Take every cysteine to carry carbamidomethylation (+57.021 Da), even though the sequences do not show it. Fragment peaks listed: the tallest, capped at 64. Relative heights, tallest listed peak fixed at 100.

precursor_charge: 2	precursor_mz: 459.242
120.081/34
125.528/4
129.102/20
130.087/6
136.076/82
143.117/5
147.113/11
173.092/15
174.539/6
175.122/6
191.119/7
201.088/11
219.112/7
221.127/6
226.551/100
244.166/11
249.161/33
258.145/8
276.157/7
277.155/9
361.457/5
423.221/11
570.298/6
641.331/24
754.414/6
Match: YLAFFEK
Confidence: 0.99
Modified residues: none; Backbone bonds with an ion: 6 of 6; Protein match: GST N-terminal domain-containing protein (FOMPIDRAFT_1142855, S8EEE3); Residues: 249-255; Neutral mass: 916.469 Da; Order not shown by the fragments: none
Assigned peaks: 147.11 y1 | 276.16 y2 | 423.22 y3 | 570.30 y4 | 641.33 y5 | 754.41 y6 | 277.16 b2 | 129.10 y1-H2O | 130.09 y1-NH3 | 258.15 y2-H2O | 249.16 a2 | 191.12 AF-CO internal | 219.11 AF internal | 120.08 imm. F | 136.08 imm. Y

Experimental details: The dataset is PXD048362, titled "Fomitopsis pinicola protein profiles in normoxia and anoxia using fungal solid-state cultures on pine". The sample was obtained from Fomitopsis pinicola. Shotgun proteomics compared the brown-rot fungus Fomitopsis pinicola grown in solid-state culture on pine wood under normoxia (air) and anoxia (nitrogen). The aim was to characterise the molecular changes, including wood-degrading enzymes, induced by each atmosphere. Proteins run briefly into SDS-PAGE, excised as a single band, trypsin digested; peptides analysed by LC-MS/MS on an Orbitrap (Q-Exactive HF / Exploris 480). The protease here was trypsin. Note that the instrument was Orbitrap Exploris 480.